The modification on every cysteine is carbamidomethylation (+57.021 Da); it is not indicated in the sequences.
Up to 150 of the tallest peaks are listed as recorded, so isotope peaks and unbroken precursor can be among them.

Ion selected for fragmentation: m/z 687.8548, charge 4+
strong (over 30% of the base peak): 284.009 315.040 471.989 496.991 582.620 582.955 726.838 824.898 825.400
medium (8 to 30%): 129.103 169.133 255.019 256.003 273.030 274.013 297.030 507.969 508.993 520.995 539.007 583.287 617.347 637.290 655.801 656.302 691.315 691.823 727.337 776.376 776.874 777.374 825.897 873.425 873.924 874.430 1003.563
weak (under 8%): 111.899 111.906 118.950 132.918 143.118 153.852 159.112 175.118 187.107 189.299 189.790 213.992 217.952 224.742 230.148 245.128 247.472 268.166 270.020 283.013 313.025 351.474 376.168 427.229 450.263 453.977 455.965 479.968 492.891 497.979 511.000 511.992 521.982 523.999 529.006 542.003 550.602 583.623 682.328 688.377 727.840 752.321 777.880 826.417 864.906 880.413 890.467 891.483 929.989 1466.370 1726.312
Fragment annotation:
ion	m/z
y1	175.118
y6	637.290
y7	752.321
y12++	655.801
y13++	691.315
y14++	726.838
y15++	776.376
y16++	824.898
y17++	873.425
y17+++	582.620
b2	187.107
b9	1003.563
y17-NH3++	864.906
b3-H2O	268.166
a2	159.112
internal PFM	376.168
y17+++ 13C	582.955
y17+++ 13C2	583.287
y17+++ 13C3	583.623
y12++ 13C	656.302
y13++ 13C	691.823
y14++ 13C	727.337
y14++ 13C2	727.840
y15++ 13C	776.874
y15++ 13C2	777.374
y15++ 13C3	777.880
y16++ 13C	825.400
y16++ 13C2	825.897
y17++ 13C	873.924
y17++ 13C2	874.430
Sequence: VSVTKPFMLPPVAASSLRN[Deamidated]DSSSSNR, 0.90
PTMs: deamidation on N19
Precursor error: -0.4 ppm
Share of listed intensity explained: 47%
Bond coverage: 10 of 25
From protein: Kit ligand (KITLG, P21583)
Protein positions: 177-202
Observed mass: 2747.390 Da
Order not shown by the fragments: V1-S2, V3-L9, S15-N19, S21-N25

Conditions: Species of origin: Homo sapiens. Proteolysis: trypsin. Fragmentation = HCD.